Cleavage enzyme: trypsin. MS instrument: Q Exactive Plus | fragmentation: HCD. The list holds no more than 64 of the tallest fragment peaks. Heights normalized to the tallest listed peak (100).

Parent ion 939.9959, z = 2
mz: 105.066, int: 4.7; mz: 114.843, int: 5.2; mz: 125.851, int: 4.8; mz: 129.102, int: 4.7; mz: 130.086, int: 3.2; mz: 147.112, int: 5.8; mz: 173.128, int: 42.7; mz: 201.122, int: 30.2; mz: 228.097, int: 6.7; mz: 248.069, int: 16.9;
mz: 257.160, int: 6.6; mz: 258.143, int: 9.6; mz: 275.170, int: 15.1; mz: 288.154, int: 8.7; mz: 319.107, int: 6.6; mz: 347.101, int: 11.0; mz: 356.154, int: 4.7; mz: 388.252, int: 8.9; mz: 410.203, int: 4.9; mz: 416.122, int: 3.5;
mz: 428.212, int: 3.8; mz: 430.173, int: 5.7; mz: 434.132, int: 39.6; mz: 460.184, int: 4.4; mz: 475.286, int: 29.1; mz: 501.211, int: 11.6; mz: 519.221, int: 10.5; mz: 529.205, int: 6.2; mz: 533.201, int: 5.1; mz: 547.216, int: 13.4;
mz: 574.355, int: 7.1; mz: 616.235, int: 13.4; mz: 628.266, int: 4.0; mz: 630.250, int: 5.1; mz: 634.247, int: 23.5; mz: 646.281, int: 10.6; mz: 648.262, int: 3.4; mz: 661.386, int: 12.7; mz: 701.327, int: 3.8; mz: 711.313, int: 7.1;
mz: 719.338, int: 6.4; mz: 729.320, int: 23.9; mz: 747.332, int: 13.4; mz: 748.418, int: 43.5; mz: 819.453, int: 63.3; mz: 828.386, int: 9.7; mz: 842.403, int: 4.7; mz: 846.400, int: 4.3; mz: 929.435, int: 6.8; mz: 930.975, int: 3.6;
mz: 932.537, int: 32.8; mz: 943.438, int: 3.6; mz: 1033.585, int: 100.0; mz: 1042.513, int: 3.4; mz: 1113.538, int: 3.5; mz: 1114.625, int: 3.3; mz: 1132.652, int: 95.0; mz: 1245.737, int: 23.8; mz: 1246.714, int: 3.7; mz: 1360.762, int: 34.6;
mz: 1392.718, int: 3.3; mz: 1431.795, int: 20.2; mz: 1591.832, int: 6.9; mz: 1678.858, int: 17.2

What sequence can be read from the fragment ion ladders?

Precursor m/z 939.9959, charge 2+, neutral mass 1877.977 Da.

y series read C-terminus first; origin at water plus a proton (19.018):
y1 147.112: +128.094 = K
y2 275.170: +128.058 = Q
y3 388.252: +113.082 = L/I
y4 475.286: +87.034 = S
y5 574.355: +99.069 = V
y6 661.386: +87.031 = S
y7 748.418: +87.032 = S
y8 819.453: +71.035 = A
y9 932.537: +113.084 = L/I
y10 1033.585: +101.048 = T
y11 1132.652: +99.067 = V
y12 1245.737: +113.085 = L/I
y13 1360.762: +115.025 = D
y14 1431.795: +71.033 = A
y15 1591.832: +160.037 = C(+57.02)
y16 1678.858: +87.026 = S
MH+ exceeds the last y ion by 200.13, corresponding to a gap (could be L/I + S, or T + V, in either order)

b ladder from the N-terminus, baseline proton = 1.007:
b2 201.122: +200.115 = a gap (could be L/I + S, or T + V, in either order)
b3 288.154: +87.032 = S
b5 519.221: +231.067 = a gap (could be A + C(+57.02), in either order)
b6 634.247: +115.026 = D
b7 747.332: +113.085 = L/I
b8 846.400: +99.068 = V

So far the sequence reads (200.115 Da)SC[Carbamidomethyl]ADLVTLASSVSLQK, with masses in place of the unread parts. L stands for leucine or isoleucine, which have the same mass.

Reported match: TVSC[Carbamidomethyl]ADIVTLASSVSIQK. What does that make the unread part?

The gap of 200.115 is TV, calculated 200.116.
Peptide mass: 1877.977 Da (calculated).

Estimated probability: 99%
Peak labels: 129.102 [y1-H2O] | 130.086 [y1-NH3] | 147.112 [y1] | 173.128 [a2] | 201.122 [b2] | 248.069 [internal SC[Carbamidomethyl]] | 257.160 [y2-H2O] | 258.143 [y2-NH3] | 275.170 [y2] | 288.154 [b3] | 319.107 [internal SC[Carbamidomethyl]A] | 347.101 [internal C[Carbamidomethyl]AD] | 388.252 [y3] | 430.173 [b4-H2O] | 434.132 [internal SC[Carbamidomethyl]AD] | 460.184 [internal C[Carbamidomethyl]ADI] | 475.286 [y4] | 501.211 [b5-H2O] | 519.221 [b5] | 574.355 [y5] | 616.235 [b6-H2O] | 634.247 [b6] | 661.386 [y6] | 719.338 [a7] | 729.320 [b7-H2O] | 747.332 [b7] | 748.418 [y7] | 819.453 [y8] | 828.386 [b8-H2O] | 846.400 [b8] | 929.435 [b9-H2O] | 932.537 [y9] | 1033.585 [y10] | 1042.513 [b10-H2O] | 1132.652 [y11] | 1245.737 [y12] | 1360.762 [y13] | 1431.795 [y14] | 1591.832 [y15] | 1678.858 [y16]